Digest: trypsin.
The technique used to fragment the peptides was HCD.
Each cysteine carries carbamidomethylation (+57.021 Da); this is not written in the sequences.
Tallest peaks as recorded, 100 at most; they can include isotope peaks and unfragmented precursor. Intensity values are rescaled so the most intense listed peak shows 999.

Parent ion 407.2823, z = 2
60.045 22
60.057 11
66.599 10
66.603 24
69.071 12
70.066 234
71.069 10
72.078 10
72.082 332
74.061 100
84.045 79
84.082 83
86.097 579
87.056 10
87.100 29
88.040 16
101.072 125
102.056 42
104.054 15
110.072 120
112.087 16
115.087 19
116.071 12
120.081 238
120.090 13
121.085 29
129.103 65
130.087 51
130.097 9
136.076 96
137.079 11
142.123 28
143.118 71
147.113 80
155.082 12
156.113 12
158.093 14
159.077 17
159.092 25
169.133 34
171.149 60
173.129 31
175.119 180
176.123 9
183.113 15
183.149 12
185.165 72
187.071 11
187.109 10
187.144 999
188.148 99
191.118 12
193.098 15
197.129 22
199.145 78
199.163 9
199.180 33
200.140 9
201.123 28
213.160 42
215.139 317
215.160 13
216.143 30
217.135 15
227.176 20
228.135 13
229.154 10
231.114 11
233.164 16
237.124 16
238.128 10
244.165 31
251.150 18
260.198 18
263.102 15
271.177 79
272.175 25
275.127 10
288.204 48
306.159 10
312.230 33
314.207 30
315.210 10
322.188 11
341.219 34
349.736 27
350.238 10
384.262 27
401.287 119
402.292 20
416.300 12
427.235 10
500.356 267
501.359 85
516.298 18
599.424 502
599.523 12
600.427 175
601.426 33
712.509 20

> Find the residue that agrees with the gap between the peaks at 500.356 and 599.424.
Subtraction gives 99.068, which matches the residue mass of valine (V) (99.068).

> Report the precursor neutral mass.
(m/z − 1.00728) × 2 = 812.550 Da.

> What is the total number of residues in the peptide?
Residues: 7.

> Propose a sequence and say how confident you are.
TLVVIIR
Match probability: 99%

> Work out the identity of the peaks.
72.082 [imm V]; 74.061 [a1]; 86.097 [imm L/I]; 87.100 [imm L/I isotope]; 112.087 [imm R-NH3]; 158.093 [y1-NH3]; 171.149 [internal-VV-CO]; 175.119 [y1]; 176.123 [y1 isotope]; 185.165 [internal-LV-CO]; 187.144 [a2]; 188.148 [a2 isotope]; 197.129 [b2-H2O]; 199.145 [internal-VV]; 199.180 [internal-II-CO]; 213.160 [internal-LV]; 215.139 [b2]; 216.143 [b2 isotope]; 227.176 [internal-II]; 271.177 [y2-NH3]; 288.204 [y2]; 312.230 [internal-LVV]; 314.207 [b3]; 315.210 [b3 isotope]; 384.262 [y3-NH3]; 401.287 [y3]; 402.292 [y3 isotope]; 500.356 [y4]; 501.359 [y4 isotope]; 599.424 [y5]; 600.427 [y5 isotope]; 601.426 [y5 2nd isotope]; 712.509 [y6]

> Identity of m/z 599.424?
m/z 599.424, ion y5, the last 5 residues (VVIIR), charge 1+.

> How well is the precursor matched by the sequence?
Calc. m/z 407.2815, error +2.1 ppm.

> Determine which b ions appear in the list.
b2 and b3.

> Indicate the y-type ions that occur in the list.
y1, y2, y3, y4, y5 and y6.